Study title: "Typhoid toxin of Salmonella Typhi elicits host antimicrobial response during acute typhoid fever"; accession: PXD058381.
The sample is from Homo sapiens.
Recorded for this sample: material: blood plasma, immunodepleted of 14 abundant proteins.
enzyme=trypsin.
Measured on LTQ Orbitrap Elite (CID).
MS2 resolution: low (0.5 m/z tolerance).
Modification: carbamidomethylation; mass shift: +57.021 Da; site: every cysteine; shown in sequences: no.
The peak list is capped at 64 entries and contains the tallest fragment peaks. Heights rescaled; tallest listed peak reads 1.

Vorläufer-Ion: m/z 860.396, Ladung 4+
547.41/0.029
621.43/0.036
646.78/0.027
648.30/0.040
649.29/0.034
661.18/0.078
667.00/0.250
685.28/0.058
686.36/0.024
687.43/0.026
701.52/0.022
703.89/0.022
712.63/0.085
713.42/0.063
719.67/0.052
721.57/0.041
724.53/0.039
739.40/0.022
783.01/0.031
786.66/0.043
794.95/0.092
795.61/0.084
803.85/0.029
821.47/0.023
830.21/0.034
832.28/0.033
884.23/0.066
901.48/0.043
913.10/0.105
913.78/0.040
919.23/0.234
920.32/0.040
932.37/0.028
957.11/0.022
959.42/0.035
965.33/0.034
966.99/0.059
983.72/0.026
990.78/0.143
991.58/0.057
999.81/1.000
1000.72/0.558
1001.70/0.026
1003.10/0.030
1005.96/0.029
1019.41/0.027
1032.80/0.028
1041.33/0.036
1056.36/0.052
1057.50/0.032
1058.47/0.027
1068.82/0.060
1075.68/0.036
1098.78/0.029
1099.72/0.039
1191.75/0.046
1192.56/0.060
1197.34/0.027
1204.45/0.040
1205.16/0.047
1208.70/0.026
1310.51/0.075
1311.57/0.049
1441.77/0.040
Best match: IYM[Oxidation]TCPDCPSSIPTDSSNHQVLEAATESLAK [probable]
Calculated monoisotopic mass: 3437.5425 Da
Protein match: Fetuin-B (FETUB, Q9UGM5)
Residues: 147-177
Protein's organism: Homo sapiens
Measured neutral mass: 3437.555 Da
Order not fixed by the main ion series: I1-C5, P6-C8, P9-S10, S11-I12, P13-A25, E27-K31
Annotated peaks:
547.41/0.029 "y5"
621.43/0.036 "?"
646.78/0.027 "?"
648.30/0.040 "y6"
649.29/0.034 "?"
661.18/0.078 "?"
667.00/0.250 "y19+++"
685.28/0.058 "b5"
686.36/0.024 "b5 isotope"
687.43/0.026 "?"
701.52/0.022 "?"
703.89/0.022 "?"
712.63/0.085 "?"
713.42/0.063 "?"
719.67/0.052 "?"
721.57/0.041 "?"
724.53/0.039 "?"
739.40/0.022 "?"
783.01/0.031 "?"
786.66/0.043 "?"
794.95/0.092 "y23+++"
795.61/0.084 "?"
803.85/0.029 "?"
821.47/0.023 "?"
830.21/0.034 "?"
832.28/0.033 "?"
884.23/0.066 "?"
901.48/0.043 "y9-H2O"
913.10/0.105 "?"
913.78/0.040 "?"
919.23/0.234 "y9 or y26+++"
920.32/0.040 "?"
932.37/0.028 "?"
957.11/0.022 "?"
959.42/0.035 "?"
965.33/0.034 "?"
966.99/0.059 "?"
983.72/0.026 "?"
990.78/0.143 "y19-H2O++"
991.58/0.057 "?"
999.81/1.000 "y19++"
1000.72/0.558 "?"
1001.70/0.026 "?"
1003.10/0.030 "?"
1005.96/0.029 "?"
1019.41/0.027 "?"
1032.80/0.028 "?"
1041.33/0.036 "?"
1056.36/0.052 "?"
1057.50/0.032 "?"
1058.47/0.027 "?"
1068.82/0.060 "?"
1075.68/0.036 "?"
1098.78/0.029 "?"
1099.72/0.039 "y21++"
1191.75/0.046 "y23++"
1192.56/0.060 "?"
1197.34/0.027 "?"
1204.45/0.040 "?"
1205.16/0.047 "?"
1208.70/0.026 "?"
1310.51/0.075 "b11-H2O"
1311.57/0.049 "b11-H2O isotope"
1441.77/0.040 "?"